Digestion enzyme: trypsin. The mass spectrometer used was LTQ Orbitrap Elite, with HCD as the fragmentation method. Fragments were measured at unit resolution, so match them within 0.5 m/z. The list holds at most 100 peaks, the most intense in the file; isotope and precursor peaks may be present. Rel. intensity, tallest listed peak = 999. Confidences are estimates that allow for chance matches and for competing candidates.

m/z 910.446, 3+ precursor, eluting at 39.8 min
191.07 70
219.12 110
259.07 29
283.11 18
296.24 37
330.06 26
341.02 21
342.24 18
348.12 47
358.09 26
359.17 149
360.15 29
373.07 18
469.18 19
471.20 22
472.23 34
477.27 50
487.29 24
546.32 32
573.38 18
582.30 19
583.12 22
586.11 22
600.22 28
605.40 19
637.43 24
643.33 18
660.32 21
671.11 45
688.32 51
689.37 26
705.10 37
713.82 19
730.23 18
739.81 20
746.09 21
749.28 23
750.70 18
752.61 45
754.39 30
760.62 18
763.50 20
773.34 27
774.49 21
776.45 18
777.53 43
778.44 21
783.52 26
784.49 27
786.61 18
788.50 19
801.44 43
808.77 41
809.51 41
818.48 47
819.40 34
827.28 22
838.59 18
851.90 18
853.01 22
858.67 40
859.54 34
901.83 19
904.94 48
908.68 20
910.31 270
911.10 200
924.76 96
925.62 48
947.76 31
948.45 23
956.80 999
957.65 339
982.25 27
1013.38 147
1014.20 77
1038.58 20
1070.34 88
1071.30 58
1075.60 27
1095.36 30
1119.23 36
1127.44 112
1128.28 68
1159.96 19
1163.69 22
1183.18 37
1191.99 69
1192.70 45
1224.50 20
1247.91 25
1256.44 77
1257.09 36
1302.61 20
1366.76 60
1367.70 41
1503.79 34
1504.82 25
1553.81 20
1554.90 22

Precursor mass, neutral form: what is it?
2728.316 Da, the result of (m/z minus 1.00728) times 3.

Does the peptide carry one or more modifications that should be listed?
Yes. What should be reported: oxidation on M14.

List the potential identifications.
FAEENNIPVVIHGM[+15.9949]SPTQYNLPDK
Estimated confidence: near certain
Competing matches: none in contention

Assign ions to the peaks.
a2 at 191.07; b2 at 219.12; b3 at 348.12; y3 at 359.17; y3+i at 360.15; y4 at 472.23; b4 at 477.27; b6-NH3 at 688.32; b6-NH3+i at 689.37; y6 at 749.28; y13^2 at 752.61; b14^2 at 784.49; b7 at 818.48; y15^2 at 858.67; y17^2 at 956.80; y18^2 at 1013.38; y19^2 at 1070.34; y9 at 1075.60; y20^2 at 1127.44; y12 at 1366.76; y12+i at 1367.70; y13 at 1503.79; y13+i at 1504.82

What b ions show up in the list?
b2, b3, b4, b7 and b14.

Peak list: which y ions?
y3, y4, y6, y9, y12, y13, y15, y17, y18, y19 and y20.